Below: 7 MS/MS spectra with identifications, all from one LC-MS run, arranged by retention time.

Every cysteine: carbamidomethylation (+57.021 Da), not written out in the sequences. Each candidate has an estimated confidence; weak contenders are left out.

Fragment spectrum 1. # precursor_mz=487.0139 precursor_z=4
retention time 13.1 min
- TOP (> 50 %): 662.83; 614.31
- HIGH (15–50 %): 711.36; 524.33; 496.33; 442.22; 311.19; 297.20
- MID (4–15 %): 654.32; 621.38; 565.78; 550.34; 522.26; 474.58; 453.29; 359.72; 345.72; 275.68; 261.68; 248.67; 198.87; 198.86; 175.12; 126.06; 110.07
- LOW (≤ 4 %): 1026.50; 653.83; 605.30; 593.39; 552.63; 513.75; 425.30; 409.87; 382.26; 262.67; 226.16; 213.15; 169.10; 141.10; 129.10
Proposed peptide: RKPAAPPPSPAAREEQSR, fairly confident
Precursor error: -1.3 ppm
Bonds covered: 8 of 17
Identified fragments: 141.10 [internal PA-CO], 169.10 [internal PA], 175.12 [y1], 262.67 [b5(2+)], 311.19 [b6(2+)], 359.72 [b7(2+)], 382.26 [b3], 409.87 [y11(3+)], 425.30 [a4], 442.22 [y12(3+)], 453.29 [b4], 474.58 [y13(3+)], 496.33 [a5], 513.75 [y9-NH3(2+)], 522.26 [y9(2+)], 524.33 [b5], 565.78 [y10(2+)], 593.39 [a6], 605.30 [y11-H2O(2+)], 614.31 [y11(2+)], 621.38 [b6], 653.83 [y12-H2O(2+)], 654.32 [y12-NH3(2+)], 662.83 [y12(2+)], 711.36 [y13(2+)], 1026.50 [y9-NH3]

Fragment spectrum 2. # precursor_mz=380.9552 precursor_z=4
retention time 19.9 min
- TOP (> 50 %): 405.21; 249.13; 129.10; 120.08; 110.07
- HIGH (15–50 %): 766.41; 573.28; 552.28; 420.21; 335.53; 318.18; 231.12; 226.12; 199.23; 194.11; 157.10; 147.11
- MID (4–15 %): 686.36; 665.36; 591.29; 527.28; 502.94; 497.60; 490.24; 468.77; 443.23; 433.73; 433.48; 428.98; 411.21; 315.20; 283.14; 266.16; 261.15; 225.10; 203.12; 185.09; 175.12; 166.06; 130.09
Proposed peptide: KHPSPAHTLFSGNK, confident
Precursor error: +1.4 ppm
Bonds covered: 8 of 13
Identified fragments: 110.07 [H immonium], 120.08 [F immonium], 129.10 [y1-H2O], 130.09 [y1-NH3], 147.11 [y1], 157.10 [internal PS-CO], 185.09 [internal PS], 249.13 [b2-NH3], 261.15 [y2], 266.16 [b2], 318.18 [y3], 405.21 [y4], 420.21 [b8-NH3(2+)], 443.23 [y8-H2O(2+)], 490.24 [internal PSPAH], 527.28 [y10-H2O(2+)], 552.28 [y5], 591.29 [internal PSPAHT], 665.36 [y6], 766.41 [y7]

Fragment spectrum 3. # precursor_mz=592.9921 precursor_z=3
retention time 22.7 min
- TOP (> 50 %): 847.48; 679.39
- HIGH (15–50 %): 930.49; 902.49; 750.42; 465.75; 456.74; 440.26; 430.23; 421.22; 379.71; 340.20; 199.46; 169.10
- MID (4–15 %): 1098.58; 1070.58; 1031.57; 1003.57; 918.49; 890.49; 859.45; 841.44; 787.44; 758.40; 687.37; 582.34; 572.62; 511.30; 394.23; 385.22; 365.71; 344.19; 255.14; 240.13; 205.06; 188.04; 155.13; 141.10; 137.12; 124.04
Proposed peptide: HRQPPAATAPAPAAPAPR, confident
Precursor error: +0.1 ppm
Bonds covered: 9 of 17
Identified fragments: 141.10 [internal PA-CO], 169.10 [internal PA], 240.13 [internal PAA], 255.14 [y2-NH3], 340.20 [y7(2+)], 344.19 [b6(2+)], 379.71 [b7(2+)], 394.23 [a3], 421.22 [b8-H2O(2+)], 430.23 [b8(2+)], 440.26 [y4], 456.74 [b9-H2O(2+)], 465.75 [b9(2+)], 511.30 [y5], 582.34 [y6], 679.39 [y7], 687.37 [b6], 750.42 [y8], 758.40 [b7], 841.44 [b8-H2O], 847.48 [y9], 859.45 [b8], 902.49 [a9], 930.49 [b9], 1070.58 [a11], 1098.58 [b11]

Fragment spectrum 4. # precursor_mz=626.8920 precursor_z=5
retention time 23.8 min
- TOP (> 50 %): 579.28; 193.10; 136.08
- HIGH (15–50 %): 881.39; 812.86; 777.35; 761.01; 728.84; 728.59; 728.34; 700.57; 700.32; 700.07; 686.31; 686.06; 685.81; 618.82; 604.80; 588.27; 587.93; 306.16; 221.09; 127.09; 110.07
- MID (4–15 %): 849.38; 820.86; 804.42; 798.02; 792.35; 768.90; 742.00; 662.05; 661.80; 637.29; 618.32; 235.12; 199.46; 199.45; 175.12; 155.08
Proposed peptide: GYLGPPHQGPPMHHASGHDTRGPSSHEMR, fairly confident
Precursor error: +2.5 ppm
Bonds covered: 10 of 28
Identified fragments: 110.07 [H immonium], 127.09 [internal GP-CO], 136.08 [Y immonium], 155.08 [internal GP], 175.12 [y1], 193.10 [a2], 221.09 [b2], 235.12 [internal PH], 306.16 [y2], 579.28 [y10(2+)], 587.93 [y16(3+)], 588.27 [y16(3+) 13C], 742.00 [y20(3+)], 761.01 [y21(3+)], 777.35 [y14(2+)], 812.86 [y15(2+)], 849.38 [y23(3+)], 881.39 [y16(2+)]

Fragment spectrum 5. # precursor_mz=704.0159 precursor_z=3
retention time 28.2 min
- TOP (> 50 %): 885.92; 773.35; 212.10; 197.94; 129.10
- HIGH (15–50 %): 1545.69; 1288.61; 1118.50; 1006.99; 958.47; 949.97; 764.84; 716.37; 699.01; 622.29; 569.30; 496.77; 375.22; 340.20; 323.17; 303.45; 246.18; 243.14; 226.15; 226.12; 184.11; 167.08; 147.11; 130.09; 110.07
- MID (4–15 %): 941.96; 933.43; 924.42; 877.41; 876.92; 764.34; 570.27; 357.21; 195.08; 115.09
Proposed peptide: PNKPKPCGLCNQFGHEVK, confident
Precursor error: +0.5 ppm
Bonds covered: 12 of 17
Identified fragments: 110.07 [H immonium], 129.10 [y1-H2O], 130.09 [y1-NH3], 147.11 [y1], 184.11 [a2], 195.08 [b2-NH3], 212.10 [b2], 226.15 [internal KP], 243.14 [internal NK], 246.18 [y2], 323.17 [b3-NH3], 340.20 [b3], 357.21 [y3-H2O], 375.22 [y3], 496.77 [b9(2+)], 569.30 [y5], 716.37 [y6], 764.34 [y13-H2O(2+)], 764.84 [y13-NH3(2+)], 773.35 [y13(2+)], 876.92 [y15-H2O(2+)], 877.41 [y15-NH3(2+)], 885.92 [y15(2+)], 924.42 [b16-NH3(2+)], 949.97 [y16(2+)], 958.47 [y8], 1006.99 [y17(2+)], 1118.50 [y9], 1288.61 [y11], 1545.69 [y13]

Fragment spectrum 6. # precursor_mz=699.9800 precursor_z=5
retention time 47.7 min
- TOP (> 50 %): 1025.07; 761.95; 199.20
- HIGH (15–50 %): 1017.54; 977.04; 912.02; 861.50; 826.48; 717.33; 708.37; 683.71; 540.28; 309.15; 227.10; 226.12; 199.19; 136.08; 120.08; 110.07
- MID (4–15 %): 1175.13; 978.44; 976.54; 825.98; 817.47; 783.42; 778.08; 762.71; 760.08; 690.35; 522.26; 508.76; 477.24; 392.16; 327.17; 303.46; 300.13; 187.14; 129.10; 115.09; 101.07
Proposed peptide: QNPSLPAPQTLAGGNPETAQPHAGTLPRPRPVPK with an M+1 precursor, fairly confident
Bonds covered: 9 of 33
Identified fragments: 101.07 [a1], 110.07 [H immonium], 129.10 [y1-H2O], 226.12 [internal PQ], 227.10 [internal PE], 300.13 [internal AGGN], 309.15 [internal PQT-H2O], 327.17 [internal PQT], 522.26 [b5-H2O], 540.28 [b5], 683.71 [y19(3+)], 690.35 [b7-H2O], 708.37 [b7], 761.95 [y14(2+)], 783.42 [y23(3+)], 817.47 [y15-NH3(2+)], 825.98 [y15(2+)], 826.48 [y15(2+) 13C], 861.50 [y16(2+)], 912.02 [y17(2+)], 976.54 [y18(2+)], 977.04 [y18(2+) 13C], 1025.07 [y19(2+)]

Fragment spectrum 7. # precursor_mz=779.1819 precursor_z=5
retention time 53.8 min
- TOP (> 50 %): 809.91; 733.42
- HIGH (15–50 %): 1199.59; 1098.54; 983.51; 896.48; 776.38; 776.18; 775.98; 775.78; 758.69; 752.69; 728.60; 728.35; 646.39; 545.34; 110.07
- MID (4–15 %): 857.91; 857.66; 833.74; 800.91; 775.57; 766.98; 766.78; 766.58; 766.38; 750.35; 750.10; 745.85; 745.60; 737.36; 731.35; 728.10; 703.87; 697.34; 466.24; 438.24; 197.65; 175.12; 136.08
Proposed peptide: GASLHHGRPHLGSVPDFRFPM[+15.9949]ADGHTDSYSTSAVLR, fairly confident
Precursor error: +1.8 ppm
Bonds covered: 12 of 35
Identified fragments: 110.07 [H immonium], 136.08 [Y immonium], 175.12 [y1], 438.24 [a5], 466.24 [b5], 545.34 [y5], 646.39 [y6], 697.34 [y13(2+)], 703.87 [b14(2+)], 733.42 [y7], 745.85 [y14-H2O(2+)], 758.69 [y20(3+)], 766.38 [parent-CH4SO(5+)], 766.58 [parent-CH4SO(5+) 13C], 766.78 [parent-CH4SO(5+) 13C2], 766.98 [parent-CH4SO(5+) 13C3], 775.57 [parent-H2O(5+)], 775.78 [parent-NH3(5+)], 775.98 [parent-NH3(5+) 13C], 776.18 [parent-NH3(5+) 13C2], 776.38 [parent-NH3(5+) 13C3], 800.91 [b16-H2O(2+)], 809.91 [b16(2+)], 833.74 [b23(3+)], 896.48 [y8], 983.51 [y9], 1098.54 [y10], 1199.59 [y11]

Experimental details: The sample analysed here came from Homo sapiens. The sample: strain: HEK293; material: cells; method: SILAC labelling; fraction: 03. For digestion, trypsin was used. Dissociation method: HCD.